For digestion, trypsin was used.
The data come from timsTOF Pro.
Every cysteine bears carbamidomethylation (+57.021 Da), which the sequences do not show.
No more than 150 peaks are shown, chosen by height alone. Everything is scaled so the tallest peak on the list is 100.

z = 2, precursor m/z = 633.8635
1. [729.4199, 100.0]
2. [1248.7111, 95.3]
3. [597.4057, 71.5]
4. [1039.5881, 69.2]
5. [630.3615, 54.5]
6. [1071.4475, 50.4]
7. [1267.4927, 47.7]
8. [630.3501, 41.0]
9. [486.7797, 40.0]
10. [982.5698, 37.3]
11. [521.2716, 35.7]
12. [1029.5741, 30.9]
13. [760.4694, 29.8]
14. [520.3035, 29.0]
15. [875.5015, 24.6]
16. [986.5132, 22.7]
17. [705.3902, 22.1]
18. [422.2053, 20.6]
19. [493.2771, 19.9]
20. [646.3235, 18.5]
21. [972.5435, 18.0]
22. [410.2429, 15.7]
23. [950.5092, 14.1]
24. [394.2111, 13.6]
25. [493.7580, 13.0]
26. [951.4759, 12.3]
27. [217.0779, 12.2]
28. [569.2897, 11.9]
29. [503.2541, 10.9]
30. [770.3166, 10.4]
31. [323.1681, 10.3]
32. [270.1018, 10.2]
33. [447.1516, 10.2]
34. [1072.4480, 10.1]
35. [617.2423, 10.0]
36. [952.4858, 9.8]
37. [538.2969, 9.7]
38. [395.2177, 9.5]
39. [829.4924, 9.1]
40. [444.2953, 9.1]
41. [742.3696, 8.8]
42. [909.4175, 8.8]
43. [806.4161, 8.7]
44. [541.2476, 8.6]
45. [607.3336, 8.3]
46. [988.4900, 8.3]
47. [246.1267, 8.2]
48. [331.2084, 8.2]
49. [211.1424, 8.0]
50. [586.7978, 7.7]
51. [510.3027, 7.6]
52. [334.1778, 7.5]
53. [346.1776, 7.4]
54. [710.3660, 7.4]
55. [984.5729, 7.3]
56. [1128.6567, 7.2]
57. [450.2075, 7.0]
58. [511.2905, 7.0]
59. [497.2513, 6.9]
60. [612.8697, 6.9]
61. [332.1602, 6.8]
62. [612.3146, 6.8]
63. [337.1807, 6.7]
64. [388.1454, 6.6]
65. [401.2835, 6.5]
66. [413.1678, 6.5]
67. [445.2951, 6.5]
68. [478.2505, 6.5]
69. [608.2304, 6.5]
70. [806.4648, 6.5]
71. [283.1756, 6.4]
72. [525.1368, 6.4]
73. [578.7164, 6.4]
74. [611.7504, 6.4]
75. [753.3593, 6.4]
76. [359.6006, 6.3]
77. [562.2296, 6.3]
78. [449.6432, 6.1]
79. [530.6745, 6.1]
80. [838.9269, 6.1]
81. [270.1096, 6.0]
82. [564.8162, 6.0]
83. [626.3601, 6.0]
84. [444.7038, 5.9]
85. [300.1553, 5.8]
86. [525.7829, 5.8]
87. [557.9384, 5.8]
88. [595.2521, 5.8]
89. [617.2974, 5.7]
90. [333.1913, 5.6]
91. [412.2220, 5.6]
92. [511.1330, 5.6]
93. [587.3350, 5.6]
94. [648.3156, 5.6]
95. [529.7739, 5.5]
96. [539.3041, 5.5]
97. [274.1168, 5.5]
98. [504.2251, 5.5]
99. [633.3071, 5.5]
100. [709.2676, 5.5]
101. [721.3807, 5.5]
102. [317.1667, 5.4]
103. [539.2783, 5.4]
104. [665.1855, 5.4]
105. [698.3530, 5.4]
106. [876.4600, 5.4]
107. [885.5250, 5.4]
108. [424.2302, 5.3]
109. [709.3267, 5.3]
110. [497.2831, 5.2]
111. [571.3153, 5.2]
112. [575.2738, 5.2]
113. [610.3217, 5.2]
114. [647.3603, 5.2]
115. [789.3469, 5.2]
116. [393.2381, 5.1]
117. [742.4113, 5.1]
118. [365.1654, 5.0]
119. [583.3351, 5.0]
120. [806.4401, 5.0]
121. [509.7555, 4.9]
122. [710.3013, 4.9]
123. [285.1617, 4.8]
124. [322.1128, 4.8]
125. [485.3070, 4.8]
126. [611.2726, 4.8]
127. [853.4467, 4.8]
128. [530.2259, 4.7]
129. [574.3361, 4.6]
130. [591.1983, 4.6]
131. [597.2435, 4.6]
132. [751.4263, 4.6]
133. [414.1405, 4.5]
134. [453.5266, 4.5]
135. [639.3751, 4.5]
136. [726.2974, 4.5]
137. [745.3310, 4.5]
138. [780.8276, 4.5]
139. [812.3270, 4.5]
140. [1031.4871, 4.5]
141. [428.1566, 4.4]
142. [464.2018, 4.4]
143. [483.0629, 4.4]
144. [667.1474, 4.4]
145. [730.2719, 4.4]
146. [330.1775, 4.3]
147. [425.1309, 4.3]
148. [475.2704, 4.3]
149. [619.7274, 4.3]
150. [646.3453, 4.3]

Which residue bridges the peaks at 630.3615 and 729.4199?
Subtraction gives 99.0584, which matches the residue mass of valine (V) (99.0684).

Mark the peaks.
729.4199 y7; 1039.5881 y11; 630.3615 y6; 982.5698 y10; 521.2716 b6-NH3; 520.3035 y11++; 422.2053 b5-NH3; 410.2429 internal PGVVG; 538.2969 b6; 444.2953 y4; 806.4161 b9-NH3; 331.2084 y3; 510.3027 a6; 511.2905 y11-H2O++; 300.1553 internal GEI; 539.3041 b6 13C; 539.2783 internal PGVVGE; 885.5250 y9

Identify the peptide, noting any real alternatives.
#1 QVGPGVVGEIVGR, 0.99

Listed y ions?
y3, y4, y6, y7, y9, y10 and y11.

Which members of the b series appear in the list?
b6.

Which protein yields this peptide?
Long-chain-fatty-acid--CoA ligase (CCNA_03292, A0A0H3CCX6), residues 350 to 362.